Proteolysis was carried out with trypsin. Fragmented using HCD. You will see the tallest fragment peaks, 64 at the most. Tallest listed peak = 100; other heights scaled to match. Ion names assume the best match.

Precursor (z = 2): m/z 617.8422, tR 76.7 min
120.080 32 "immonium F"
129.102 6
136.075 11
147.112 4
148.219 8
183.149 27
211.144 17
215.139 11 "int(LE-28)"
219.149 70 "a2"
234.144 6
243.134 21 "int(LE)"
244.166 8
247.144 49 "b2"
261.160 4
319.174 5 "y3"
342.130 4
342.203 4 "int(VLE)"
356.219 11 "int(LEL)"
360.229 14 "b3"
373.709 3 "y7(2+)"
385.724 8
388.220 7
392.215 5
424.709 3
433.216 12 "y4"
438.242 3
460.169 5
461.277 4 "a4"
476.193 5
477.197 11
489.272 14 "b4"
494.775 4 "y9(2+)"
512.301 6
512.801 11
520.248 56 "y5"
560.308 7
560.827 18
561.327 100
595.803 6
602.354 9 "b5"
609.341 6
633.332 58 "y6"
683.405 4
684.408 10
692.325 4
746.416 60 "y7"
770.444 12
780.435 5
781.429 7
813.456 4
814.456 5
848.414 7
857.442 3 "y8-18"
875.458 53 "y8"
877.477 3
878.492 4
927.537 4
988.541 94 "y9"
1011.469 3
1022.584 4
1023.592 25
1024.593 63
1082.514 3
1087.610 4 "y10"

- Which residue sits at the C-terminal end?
  Arginine, written R.

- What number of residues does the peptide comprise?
  Number of residues: 11.

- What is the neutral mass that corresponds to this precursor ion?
  The value is 1233.670 Da, the product of (m/z − 1.00728) and 2.

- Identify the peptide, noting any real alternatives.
  FVLELLSNSGR
Probability correct: 99%